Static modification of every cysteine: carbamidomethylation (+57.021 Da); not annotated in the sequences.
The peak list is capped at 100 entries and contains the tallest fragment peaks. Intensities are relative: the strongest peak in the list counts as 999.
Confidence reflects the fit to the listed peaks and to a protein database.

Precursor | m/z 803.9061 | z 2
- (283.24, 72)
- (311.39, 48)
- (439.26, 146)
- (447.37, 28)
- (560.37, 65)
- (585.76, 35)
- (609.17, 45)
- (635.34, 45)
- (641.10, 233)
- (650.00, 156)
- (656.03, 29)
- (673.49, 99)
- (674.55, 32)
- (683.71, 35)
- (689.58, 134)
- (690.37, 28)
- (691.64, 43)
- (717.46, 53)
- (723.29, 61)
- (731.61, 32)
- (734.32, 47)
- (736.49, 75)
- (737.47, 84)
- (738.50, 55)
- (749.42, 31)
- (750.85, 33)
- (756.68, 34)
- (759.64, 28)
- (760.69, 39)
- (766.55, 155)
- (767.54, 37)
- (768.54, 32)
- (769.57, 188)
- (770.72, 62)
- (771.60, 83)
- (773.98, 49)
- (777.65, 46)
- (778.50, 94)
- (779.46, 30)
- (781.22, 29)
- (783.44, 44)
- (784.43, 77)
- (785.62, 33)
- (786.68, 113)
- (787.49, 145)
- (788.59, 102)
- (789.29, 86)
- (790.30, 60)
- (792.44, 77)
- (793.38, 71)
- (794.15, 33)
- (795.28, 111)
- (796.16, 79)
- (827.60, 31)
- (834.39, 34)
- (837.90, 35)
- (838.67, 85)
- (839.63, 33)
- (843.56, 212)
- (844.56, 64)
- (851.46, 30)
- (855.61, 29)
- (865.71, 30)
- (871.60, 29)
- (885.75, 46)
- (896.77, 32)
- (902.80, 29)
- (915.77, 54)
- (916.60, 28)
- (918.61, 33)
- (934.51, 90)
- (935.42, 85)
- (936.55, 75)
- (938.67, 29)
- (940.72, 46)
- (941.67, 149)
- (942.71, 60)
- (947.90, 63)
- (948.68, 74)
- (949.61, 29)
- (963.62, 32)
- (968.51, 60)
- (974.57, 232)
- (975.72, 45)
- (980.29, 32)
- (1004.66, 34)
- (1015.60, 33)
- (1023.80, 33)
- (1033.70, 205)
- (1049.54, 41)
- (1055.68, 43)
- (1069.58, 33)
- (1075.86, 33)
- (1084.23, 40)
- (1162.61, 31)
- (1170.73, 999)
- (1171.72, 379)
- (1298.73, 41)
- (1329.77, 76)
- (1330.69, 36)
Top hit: YKFFSPGYWNAVK
Certainty: 90%
Mods: none | Observed mass: 1605.798 Da | Order not fixed by the main ion series: Y1-F3, F4-S5, P6-K13
Identified fragments: 934.51 -> y8; 439.26 -> b3; 673.49 -> b5; 674.55 -> b5 iso1

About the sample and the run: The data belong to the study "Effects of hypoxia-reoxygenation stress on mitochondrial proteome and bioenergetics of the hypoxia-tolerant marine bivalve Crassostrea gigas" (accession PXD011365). Sample from Magallana gigas. Experimental condition: material: gill mitochondria; extract: phosphoprotein-enriched mitochondrial proteins. The protein sample was treated with trypsin for digestion. Fragment tolerance: 0.5 m/z.